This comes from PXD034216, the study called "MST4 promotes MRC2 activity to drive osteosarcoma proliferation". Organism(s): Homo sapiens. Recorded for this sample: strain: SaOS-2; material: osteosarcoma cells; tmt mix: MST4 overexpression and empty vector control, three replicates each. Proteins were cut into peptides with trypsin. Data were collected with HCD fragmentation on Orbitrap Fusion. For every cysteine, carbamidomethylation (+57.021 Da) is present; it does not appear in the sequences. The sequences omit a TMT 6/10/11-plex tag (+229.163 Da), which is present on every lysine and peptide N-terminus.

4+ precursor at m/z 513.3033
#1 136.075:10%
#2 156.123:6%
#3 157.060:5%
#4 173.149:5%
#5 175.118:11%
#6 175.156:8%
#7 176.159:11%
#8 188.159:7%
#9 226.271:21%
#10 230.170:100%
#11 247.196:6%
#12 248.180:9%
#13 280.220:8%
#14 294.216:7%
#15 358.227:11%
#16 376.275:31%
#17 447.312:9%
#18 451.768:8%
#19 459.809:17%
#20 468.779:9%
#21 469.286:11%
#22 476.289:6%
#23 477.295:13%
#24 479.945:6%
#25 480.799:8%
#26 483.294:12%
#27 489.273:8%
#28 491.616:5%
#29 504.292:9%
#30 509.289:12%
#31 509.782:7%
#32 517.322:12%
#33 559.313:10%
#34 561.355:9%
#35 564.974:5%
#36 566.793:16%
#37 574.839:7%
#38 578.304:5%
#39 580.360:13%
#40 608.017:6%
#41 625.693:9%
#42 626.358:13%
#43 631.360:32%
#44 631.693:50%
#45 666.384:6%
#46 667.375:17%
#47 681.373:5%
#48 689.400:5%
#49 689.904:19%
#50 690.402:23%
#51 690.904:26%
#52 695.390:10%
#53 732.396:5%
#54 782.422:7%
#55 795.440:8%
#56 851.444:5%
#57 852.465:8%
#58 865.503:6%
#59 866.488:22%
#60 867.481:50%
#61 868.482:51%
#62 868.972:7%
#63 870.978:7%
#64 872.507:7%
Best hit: KAEDDDKANK
How sure: 0.90
Molecular formula: C77[13C]16H156N18[15N]4O28
Precursor error: -1.8 ppm
Cleavages seen: 6 of 9
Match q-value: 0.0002
From protein: RNA polymerase-associated protein LEO1 (LEO1, Q8WVC0)
Organism: Homo sapiens
Measured neutral mass: 2049.184 Da
Annotated peaks: [(230.170, "tag ion"), (376.275, "y1"), (459.809, "y4++"), (566.793, "b6++"), (517.322, "y5++"), (509.289, "b5++"), (561.355, "y3"), (451.768, "b4++"), (574.839, "y6++"), (294.216, "b1++"), (732.396, "y9++")]